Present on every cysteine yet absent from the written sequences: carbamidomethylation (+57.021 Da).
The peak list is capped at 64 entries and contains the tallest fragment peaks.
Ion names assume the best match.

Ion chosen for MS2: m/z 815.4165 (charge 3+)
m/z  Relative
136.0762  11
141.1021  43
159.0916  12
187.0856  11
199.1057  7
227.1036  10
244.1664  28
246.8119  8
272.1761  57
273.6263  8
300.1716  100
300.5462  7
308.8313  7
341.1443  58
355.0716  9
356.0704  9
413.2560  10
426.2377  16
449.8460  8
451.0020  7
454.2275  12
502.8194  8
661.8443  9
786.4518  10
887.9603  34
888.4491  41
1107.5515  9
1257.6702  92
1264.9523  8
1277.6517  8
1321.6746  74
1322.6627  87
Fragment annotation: 244.1664 y2 +PK, 300.1716 b2 +LW, 413.2560 b3 +I, 1321.6746 b11, 786.4518 y7-CH4SO, 1257.6702 y11-CH4SO, 272.1761 a2, 341.1443 int. PEN, 426.2377 int. NIPT, 454.2275 int. PENI, 136.0762 imm Y, 159.0916 imm W
Suggested sequence: LWIEQPENIPTCLAM(+15.99)KPYPK
Assignment confidence: fairly confident
PTMs: oxidation on M15; Formula: C112H174N26O31S2; Error: -0.1 ppm; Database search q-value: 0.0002; Stretches of unproven order: L1-W2, E4-T11, C12-Y18, P19-K20

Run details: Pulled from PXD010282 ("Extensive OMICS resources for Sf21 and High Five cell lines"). Species in the dataset: Spodoptera frugiperda and Trichoplusia ni. Recorded for this sample: strain: High Five; material: cells; extract: tryptic peptides, high pH reversed-phase prefractionated; method: MaxQuant Andromeda peak list, HCD FTMS. Peptides were generated by digestion with trypsin. Fragment m/z values are singly charged equivalents where a charge could be assigned, and as recorded otherwise.